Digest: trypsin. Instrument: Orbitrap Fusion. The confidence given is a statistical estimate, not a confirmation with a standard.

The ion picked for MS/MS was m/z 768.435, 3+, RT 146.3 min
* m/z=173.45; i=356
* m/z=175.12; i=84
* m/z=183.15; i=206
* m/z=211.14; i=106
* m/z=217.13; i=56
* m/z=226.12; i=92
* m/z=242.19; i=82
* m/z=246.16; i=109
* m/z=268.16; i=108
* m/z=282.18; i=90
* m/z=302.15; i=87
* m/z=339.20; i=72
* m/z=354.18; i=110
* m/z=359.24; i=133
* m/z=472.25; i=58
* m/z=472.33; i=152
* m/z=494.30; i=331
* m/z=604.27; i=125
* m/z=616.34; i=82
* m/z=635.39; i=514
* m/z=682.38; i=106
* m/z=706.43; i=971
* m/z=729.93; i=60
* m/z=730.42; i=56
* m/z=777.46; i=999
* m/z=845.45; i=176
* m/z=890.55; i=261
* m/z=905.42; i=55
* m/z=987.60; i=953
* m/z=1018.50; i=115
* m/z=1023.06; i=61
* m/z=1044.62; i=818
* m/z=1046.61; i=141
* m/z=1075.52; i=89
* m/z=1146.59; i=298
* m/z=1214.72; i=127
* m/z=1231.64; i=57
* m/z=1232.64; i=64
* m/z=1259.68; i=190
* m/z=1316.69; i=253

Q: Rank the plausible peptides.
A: IKPQQYSPFGLGPLAAYILAR 99%

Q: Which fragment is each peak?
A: 175.12 (y1); 183.15 (int. PL-28); 211.14 (int. PL); 226.12 (int. PQ); 242.19 (b2); 246.16 (y2); 268.16 (int. LGP); 282.18 (int. PLA); 302.15 (int. PFG); 339.20 (int. GPLA); 354.18 (int. PQQ); 359.24 (y3); 472.25 (int. PFGLG); 472.33 (y4); 494.30 (y9^2); 604.27 (int. PQQYS); 635.39 (y5); 706.43 (y6); 729.93 (y14^2); 777.46 (y7); 845.45 (b7); 890.55 (y8); 987.60 (y9); 1044.62 (y10); 1146.59 (b10); 1214.72 (y12); 1259.68 (b11); 1316.69 (b12)